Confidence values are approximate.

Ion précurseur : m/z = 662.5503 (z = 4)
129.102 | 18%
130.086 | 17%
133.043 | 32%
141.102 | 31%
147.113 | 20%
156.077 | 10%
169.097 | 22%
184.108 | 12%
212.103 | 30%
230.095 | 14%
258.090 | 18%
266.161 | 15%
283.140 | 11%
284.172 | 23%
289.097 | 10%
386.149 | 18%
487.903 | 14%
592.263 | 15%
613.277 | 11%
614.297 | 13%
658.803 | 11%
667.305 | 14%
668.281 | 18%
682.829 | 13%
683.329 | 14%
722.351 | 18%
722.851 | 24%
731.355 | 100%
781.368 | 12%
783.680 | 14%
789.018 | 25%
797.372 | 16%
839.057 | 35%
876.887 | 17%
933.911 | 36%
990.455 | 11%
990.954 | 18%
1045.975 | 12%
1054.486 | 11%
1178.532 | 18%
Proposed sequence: APNPC[+57.0215]QLNC[+57.0215]MPHGERFYYQHK, probability 99%
Modifications: carbamidomethylation on C5 and carbamidomethylation on C9
Formula: C115H167N35O32S3
Calculated mass: 2646.1679 Da
Precursor mass error: +1.6 ppm
Matched intensity: 83%
Backbone bonds with an ion: 11 of 20
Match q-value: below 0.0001
Taxon: Trichoplusia ni
Neutral mass: 2646.172 Da
Peak identities:
129.102: y1-18
130.086: y1-17
133.043: Imm-C(cam)
141.102: a2
147.113: y1
169.097: b2
184.108: PN-28 internal
212.103: PN internal
230.095: PC[+57.0215]-28 internal
258.090: PC[+57.0215] internal
266.161: y2-18
283.140: b3
284.172: y2
289.097: C[+57.0215]Q internal
386.149: PC[+57.0215]Q internal
487.903: y11(3+)
613.277: PC[+57.0215]QLN internal
614.297: y9(2+)
668.281: b6
682.829: y10(2+)
683.329: y10(2+)+i
722.351: y11-18(2+)
722.851: y11-18(2+)+i
731.355: y11(2+)
781.368: b7
789.018: y18(3+)
876.887: y13(2+)
933.911: y14(2+)
990.455: y15(2+)
990.954: y15(2+)+i
1045.975: y16-17(2+)
1054.486: y16(2+)

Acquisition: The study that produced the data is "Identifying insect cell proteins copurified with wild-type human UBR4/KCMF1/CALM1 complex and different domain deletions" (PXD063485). Origin (species): Trichoplusia ni. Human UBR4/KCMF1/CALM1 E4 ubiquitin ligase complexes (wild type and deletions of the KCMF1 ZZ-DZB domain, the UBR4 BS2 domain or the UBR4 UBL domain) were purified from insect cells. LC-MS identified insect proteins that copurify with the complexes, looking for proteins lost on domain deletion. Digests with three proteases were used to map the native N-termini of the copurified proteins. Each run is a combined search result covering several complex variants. The sample: strain: High Five cells; material: purified recombinant human UBR4/KCMF1/CALM1 complex with copurified insect proteins; extract: HisTrap affinity and size-exclusion purification. Digestion was done with trypsin. Instrument: Orbitrap Exploris 480, HCD.